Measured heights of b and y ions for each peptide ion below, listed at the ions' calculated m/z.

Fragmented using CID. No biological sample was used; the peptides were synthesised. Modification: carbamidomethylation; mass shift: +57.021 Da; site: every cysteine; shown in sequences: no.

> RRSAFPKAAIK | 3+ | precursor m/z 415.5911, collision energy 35
<peaks>
130.602:8 = y2^2
147.113:7 = y1
157.108:2 = b2^2
200.624:2 = b3^2
260.197:3 = y2
309.677:3 = b5^2
314.213:2 = y6^2
331.234:1 = y3
358.204:50 = b6^2
387.747:15 = y7^2
400.242:3 = b3
402.271:3 = y4
422.251:5 = b7^2
423.266:2 = y8^2
457.770:8 = b8^2
471.279:2 = b4
493.288:45 = b9^2
530.366:2 = y5
549.830:100 = b10^2
627.419:2 = y6
</peaks>

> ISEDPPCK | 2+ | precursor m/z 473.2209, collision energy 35
<peaks>
147.113:1 = y1
201.123:11 = b2
251.128:1 = y4^2
307.143:1 = y2
330.166:2 = b3
373.163:3 = y6^2
404.196:2 = y3
416.679:4 = y7^2
445.193:81 = b4
501.249:100 = y4
542.246:2 = b5
616.276:14 = y5
745.319:25 = y6
799.329:5 = b7
832.351:16 = y7
</peaks>

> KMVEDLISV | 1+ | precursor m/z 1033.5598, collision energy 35
<peaks>
359.211:2 = b3
488.254:4 = b4
603.281:12 = b5
716.365:21 = b6
829.449:100 = b7
916.481:33 = b8
</peaks>

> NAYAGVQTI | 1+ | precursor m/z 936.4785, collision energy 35
<peaks>
349.151:8 = b3
361.208:12 = y3
420.188:6 = b4
460.277:24 = y4
477.209:9 = b5
517.298:11 = y5
576.278:100 = b6
588.335:43 = y6
704.336:51 = b7
751.398:54 = y7
805.384:87 = b8
822.436:6 = y8
</peaks>

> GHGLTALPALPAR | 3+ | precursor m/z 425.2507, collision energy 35
<peaks>
312.695:100 = y6^2
325.685:16 = b7^2
343.209:12 = y3
369.237:2 = y7^2
374.211:6 = b8^2
409.730:8 = b9^2
456.293:5 = y4
466.241:20 = b5
527.330:4 = y5
537.278:5 = b6
624.383:19 = y6
650.362:37 = b7
818.452:2 = b9
</peaks>

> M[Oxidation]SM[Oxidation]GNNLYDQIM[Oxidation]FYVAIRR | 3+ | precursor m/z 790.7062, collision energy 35
<peaks>
382.110:6 = b3
389.240:3 = y6^2
462.774:3 = y7^2
515.341:2 = y4
536.292:5 = y8^2
553.174:3 = b5
592.834:3 = y9^2
614.410:3 = y5
656.863:17 = y10^2
667.217:5 = b6
714.377:34 = y11^2
780.302:8 = b7
795.909:26 = y12^2
852.451:37 = y13^2
909.472:23 = y14^2
924.541:2 = y7
943.365:3 = b8
966.493:22 = y15^2
995.004:100 = y16^2
1058.392:3 = b9
1068.522:65 = y17^2
1071.577:6 = y8
1098.500:5 = b18^2
1112.038:8 = y18^2
</peaks>

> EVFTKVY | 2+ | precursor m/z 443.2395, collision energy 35
<peaks>
182.081:100 = y1
229.118:13 = b2
281.150:15 = y2
329.184:82 = y5^2
376.187:2 = b3
409.245:52 = y3
510.292:40 = y4
657.361:53 = y5
704.398:8 = b6
</peaks>

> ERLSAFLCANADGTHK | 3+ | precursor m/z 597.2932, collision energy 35
<peaks>
221.624:2 = y4^2
243.637:3 = b4^2
279.156:2 = b5^2
284.172:6 = y2
286.151:2 = b2
314.656:4 = y6^2
352.690:10 = b6^2
371.678:18 = y7^2
385.219:3 = y3
399.235:4 = b3
407.196:19 = y8^2
409.232:27 = b7^2
442.241:35 = y4
486.267:6 = b4
487.211:56 = y9^2
489.247:16 = b8^2
524.766:9 = b9^2
543.753:30 = y10^2
557.304:69 = b5
581.787:15 = b10^2
617.288:34 = y11^2
628.305:42 = y6
652.806:5 = y12^2
674.819:18 = b12^2
696.322:6 = y13^2
703.330:5 = b13^2
704.373:100 = b6
742.348:93 = y7
752.864:11 = y14^2
753.854:8 = b14^2
813.385:95 = y8
817.457:98 = b7
822.383:35 = b15^2
973.416:46 = y9
977.487:22 = b8
1048.524:20 = b9
1086.500:5 = y10
1162.567:3 = b10
</peaks>

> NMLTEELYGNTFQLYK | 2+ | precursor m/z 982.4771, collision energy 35
<peaks>
310.176:9 = y2
359.175:7 = b3
423.260:17 = y3
460.222:4 = b4
551.319:18 = y4
589.265:3 = b5
698.387:20 = y5
718.308:12 = b6
799.435:18 = y6
803.393:4 = y13^2
831.392:25 = b7
859.935:3 = y14^2
913.478:31 = y7
925.456:3 = y15^2
970.499:100 = y8
994.455:16 = b8
1051.476:11 = b9
1133.563:85 = y9
1165.519:8 = b10
1246.647:25 = y10
1266.567:11 = b11
1375.689:17 = y11
1413.635:7 = b12
1504.732:9 = y12
1541.694:14 = b13
1605.780:14 = y13
1654.778:16 = b14
1718.864:2 = y14
1817.841:18 = b15
</peaks>

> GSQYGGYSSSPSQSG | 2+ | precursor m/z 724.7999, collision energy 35
<peaks>
273.119:4 = b3
291.130:2 = y3
378.162:1 = y4
436.183:13 = b4
475.215:54 = y5
493.204:5 = b5
550.226:7 = b6
562.247:45 = y6
649.279:29 = y7
713.289:97 = b7
736.311:100 = y8
800.321:17 = b8
887.353:34 = b9
899.374:14 = y9
956.396:23 = y10
974.385:36 = b10
1013.417:36 = y11
1158.470:4 = b12
1176.480:14 = y12
1286.528:12 = b13
</peaks>

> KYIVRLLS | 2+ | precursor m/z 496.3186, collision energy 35
<peaks>
219.134:3 = y2
292.166:6 = b2
330.713:2 = b5^2
387.255:9 = b6^2
405.250:5 = b3
432.271:2 = y7^2
443.797:100 = b7^2
488.319:80 = y4
504.318:2 = b4
587.388:22 = y5
660.419:5 = b5
700.472:61 = y6
773.503:8 = b6
863.535:85 = y7
886.587:11 = b7
</peaks>